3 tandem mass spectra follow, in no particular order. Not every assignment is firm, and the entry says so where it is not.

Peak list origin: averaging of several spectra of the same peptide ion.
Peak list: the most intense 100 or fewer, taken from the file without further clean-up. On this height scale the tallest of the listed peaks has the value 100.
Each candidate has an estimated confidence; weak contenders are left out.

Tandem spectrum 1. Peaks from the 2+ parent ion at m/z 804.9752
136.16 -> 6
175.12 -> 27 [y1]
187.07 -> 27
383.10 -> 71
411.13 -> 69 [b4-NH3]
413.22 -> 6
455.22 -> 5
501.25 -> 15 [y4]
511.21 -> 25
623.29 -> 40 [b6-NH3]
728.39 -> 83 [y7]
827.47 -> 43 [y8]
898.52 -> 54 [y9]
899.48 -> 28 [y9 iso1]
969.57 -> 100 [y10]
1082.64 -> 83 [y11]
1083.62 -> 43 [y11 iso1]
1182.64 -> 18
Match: QADIVIAAVGVANLVR
Certainty: probable, 90%
Modifications: none; Calculated mass: 1607.9359 Da; Explained intensity: 79%

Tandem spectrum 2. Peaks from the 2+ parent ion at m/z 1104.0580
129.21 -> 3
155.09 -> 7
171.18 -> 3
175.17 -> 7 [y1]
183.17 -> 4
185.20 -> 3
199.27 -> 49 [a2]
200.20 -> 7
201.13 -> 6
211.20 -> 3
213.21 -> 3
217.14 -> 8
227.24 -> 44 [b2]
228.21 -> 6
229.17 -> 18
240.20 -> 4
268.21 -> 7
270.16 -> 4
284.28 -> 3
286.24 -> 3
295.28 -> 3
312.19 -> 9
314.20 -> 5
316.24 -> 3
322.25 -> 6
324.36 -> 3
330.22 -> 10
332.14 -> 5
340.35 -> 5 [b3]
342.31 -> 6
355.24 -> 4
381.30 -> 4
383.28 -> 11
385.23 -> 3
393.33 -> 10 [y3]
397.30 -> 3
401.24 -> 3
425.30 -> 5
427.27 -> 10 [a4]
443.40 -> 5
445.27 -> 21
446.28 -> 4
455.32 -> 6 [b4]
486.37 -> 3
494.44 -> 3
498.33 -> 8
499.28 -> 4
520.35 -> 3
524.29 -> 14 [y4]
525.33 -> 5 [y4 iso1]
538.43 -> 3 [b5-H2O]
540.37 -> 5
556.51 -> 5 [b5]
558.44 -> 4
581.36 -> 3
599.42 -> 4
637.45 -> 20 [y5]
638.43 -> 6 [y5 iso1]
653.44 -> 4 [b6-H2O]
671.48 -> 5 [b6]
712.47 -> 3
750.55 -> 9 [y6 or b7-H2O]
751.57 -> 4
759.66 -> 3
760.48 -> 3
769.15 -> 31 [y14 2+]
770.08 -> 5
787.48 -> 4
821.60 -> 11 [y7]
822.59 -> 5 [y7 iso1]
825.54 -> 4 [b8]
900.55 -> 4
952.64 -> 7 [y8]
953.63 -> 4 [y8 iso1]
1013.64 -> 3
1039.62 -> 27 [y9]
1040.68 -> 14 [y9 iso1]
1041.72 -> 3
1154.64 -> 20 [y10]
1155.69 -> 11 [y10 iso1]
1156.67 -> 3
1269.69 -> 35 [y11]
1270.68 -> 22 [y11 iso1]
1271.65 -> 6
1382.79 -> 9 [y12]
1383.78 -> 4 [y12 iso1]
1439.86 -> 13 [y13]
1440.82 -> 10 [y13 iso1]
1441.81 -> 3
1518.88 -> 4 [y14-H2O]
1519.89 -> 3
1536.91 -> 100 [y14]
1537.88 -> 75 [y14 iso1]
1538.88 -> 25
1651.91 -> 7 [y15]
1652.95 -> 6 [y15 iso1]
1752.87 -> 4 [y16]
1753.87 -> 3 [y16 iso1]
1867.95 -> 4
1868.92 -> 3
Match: LIIDTDPGIDDSMAILMAFR
Certainty: secure, 99%
Modifications: none; Calculated mass: 2206.1014 Da; Explained intensity: 66%

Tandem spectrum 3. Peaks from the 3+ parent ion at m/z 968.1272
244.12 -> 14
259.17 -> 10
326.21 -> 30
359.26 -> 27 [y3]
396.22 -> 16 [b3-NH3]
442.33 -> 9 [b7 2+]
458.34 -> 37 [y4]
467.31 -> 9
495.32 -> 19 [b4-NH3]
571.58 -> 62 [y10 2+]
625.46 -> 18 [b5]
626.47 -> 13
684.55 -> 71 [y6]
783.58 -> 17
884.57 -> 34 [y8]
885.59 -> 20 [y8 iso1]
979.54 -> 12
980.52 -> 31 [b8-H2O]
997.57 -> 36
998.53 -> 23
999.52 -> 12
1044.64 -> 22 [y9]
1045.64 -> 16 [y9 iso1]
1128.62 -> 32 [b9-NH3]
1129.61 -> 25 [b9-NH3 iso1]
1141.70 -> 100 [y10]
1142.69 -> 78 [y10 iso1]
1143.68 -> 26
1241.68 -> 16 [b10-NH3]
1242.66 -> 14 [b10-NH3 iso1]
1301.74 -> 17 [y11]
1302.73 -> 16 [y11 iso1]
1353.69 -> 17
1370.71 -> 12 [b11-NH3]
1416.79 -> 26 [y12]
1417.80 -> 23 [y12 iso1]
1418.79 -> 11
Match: QHFVLEEN[+0.9840]M[+15.9949]LEVDC[+57.0215]PC[+57.0215]VTPEVVLK
Certainty: uncertain, 60%
Alternative assignments: Q[+0.9840]HFVLEENM[+15.9949]LEVDC[+57.0215]PC[+57.0215]VTPEVVLK (outside chance, 30%)
Positional isomers that this scan does not fully resolve.

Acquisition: The sample was sourced from Zea mays. Fragmentation method: HCD. Fragments were measured at unit resolution, so match them within 0.5 m/z.